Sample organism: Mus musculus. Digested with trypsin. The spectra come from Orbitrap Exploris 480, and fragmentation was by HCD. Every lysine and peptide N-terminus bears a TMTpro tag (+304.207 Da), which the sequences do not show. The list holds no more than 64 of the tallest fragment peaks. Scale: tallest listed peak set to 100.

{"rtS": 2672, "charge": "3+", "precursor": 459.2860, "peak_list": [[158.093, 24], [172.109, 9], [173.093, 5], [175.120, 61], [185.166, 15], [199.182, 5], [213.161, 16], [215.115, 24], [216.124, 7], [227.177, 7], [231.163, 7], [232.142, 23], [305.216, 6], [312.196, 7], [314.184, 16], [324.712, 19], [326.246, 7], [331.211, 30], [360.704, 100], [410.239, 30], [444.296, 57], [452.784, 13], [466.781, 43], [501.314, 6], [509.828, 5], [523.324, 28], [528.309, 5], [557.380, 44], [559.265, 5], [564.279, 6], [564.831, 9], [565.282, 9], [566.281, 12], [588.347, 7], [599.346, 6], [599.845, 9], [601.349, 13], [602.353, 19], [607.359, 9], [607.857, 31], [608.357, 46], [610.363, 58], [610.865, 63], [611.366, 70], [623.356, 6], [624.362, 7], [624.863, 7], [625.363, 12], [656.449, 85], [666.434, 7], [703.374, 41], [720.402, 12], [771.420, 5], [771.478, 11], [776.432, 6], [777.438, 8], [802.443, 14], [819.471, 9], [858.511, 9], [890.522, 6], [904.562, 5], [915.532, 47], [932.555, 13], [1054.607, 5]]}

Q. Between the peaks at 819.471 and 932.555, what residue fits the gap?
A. A residue mass of 113.084, that of leucine or isoleucine (L/I), matches the observed gap of 113.084.

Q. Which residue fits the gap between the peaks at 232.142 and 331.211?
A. Here the gap is 99.069, a match for valine (V) with its residue mass of 99.068.

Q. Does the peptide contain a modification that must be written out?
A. The answer is no.

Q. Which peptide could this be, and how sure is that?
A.
1) RGSDVIIVGR - 99%

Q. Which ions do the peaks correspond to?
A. y1 (175.120); y2 (232.142); y3 (331.211); y4 (444.296); y5 (557.380); y6 (656.449); y7 (771.478); y8 (858.511); y9 (915.532); b1(2+) (231.163); b4 (720.402); b4(2+) (360.704); b5 (819.471); b5(2+) (410.239); b6 (932.555); b6(2+) (466.781); b7(2+) (523.324); y1-NH3 (158.093); y2-NH3 (215.115); y3-NH3 (314.184); b2-NH3 (501.314); b3-NH3 (588.347); b4-NH3 (703.374); b5-NH3 (802.443); a6 (904.562); int VI-CO (185.166); int II-CO (199.182); int VI (213.161); int II (227.177); int VII (326.246); cleaved tag (305.216)

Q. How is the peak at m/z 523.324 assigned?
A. The peak at m/z 523.324 is b7(2+): the first 7 residues (RGSDVII), charge 2+.

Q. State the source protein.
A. Uridine 5'-monophosphate synthase (Umps, P13439), residues 442 to 451.

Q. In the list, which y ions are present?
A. y1, y2, y3, y4, y5, y6, y7, y8 and y9.